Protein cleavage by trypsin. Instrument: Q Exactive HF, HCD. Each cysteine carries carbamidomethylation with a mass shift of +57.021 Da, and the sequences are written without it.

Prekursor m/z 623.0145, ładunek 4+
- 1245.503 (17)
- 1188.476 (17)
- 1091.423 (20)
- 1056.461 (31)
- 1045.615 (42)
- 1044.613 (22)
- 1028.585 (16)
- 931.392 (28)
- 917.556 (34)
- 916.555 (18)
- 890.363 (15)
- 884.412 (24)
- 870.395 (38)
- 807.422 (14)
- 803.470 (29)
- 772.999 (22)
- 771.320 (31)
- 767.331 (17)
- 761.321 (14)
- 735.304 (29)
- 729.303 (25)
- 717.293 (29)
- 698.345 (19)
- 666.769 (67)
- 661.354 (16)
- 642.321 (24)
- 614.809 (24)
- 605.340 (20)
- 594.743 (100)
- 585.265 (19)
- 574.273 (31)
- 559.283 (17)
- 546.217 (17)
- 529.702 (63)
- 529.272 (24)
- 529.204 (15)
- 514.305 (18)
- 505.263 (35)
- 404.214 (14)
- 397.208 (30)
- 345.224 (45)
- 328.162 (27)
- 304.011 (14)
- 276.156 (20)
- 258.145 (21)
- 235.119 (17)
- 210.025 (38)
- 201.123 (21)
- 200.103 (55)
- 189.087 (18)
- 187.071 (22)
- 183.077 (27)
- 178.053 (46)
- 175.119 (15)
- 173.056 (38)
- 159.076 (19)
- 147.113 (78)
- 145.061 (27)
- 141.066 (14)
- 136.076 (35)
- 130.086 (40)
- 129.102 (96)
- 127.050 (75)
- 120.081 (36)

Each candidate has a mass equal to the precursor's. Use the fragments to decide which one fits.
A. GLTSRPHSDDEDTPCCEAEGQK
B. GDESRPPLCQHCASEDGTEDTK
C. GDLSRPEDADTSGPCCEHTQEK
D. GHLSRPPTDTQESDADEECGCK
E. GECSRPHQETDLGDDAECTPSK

Choice C, GDLSRPEDADTSGPCCEHTQEK. Match counts for b and y ions: 1 for A, 3 for B, 19 for C, 3 for D and 2 for E.

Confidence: very strong
Peak assignments:
- 129.102: y1-H2O
- 130.086: y1-NH3
- 145.061: a2
- 147.113: y1
- 173.056: b2
- 258.145: a3
- 276.156: y2
- 404.214: y3
- 505.263: y4
- 529.272: b5
- 546.217: y8 2+
- 594.743: y9 2+
- 642.321: y5
- 666.769: y11 2+
- 717.293: y12 2+
- 735.304: y19 3+
- 771.320: b15-NH3 2+
- 772.999: y20 3+
- 870.395: b8
- 931.392: y7
- 1056.461: b10
- 1091.423: y8
- 1188.476: y9
- 1245.503: y10